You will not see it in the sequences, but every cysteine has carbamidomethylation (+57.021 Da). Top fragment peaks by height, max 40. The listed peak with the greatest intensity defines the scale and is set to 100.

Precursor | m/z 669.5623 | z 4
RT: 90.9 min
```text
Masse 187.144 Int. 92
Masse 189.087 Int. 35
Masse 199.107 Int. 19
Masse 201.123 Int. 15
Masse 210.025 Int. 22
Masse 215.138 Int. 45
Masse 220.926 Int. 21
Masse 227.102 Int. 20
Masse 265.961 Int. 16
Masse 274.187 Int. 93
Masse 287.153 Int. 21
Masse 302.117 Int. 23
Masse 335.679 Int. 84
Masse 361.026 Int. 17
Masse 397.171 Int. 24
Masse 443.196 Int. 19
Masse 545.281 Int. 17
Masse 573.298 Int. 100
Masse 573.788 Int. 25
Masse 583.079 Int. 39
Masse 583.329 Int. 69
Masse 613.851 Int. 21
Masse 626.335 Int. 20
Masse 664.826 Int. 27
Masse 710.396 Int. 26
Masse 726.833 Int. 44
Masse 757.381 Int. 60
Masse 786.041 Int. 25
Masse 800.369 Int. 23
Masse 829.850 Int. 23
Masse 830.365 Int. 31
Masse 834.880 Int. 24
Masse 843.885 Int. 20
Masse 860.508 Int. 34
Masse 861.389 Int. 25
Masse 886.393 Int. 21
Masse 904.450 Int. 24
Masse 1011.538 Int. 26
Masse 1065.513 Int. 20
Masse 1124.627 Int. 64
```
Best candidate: STMPETETHERETELFSPPSDVR
Probability: 90%
Modifications: none; Molecular formula: C112H175N31O43S; Calculated monoisotopic mass: 2674.2181 Da; Mass error: +0.8 ppm; Share of listed intensity explained: 45%; Bond coverage: 10 of 22; Protein match: tRNA (guanine(37)-N(1))-methyltransferase (TRMT5, Q32P41); Residues: 58-80; Residues whose order the peaks leave open: S1-T2, P4-E5, T6-T13, P19-D21, V22-R23
Interpreted peaks: y2 at 274.187, y5 at 573.298, y5^2+ at 287.153, y6^2+ at 335.679, y7 at 757.381, y8 at 904.450, y10^2+ at 573.788, y18^2+ at 1065.513, y20^3+ at 786.041, b2 at 189.087, b14^2+ at 829.850, b15^2+ at 886.393, b3-H2O at 302.117, PE-CO internal at 199.107, PE internal at 227.102, PPSD internal at 397.171

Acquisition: The study's record names Homo sapiens and Mus musculus. Protease for the digest: trypsin. MS instrument: Q Exactive.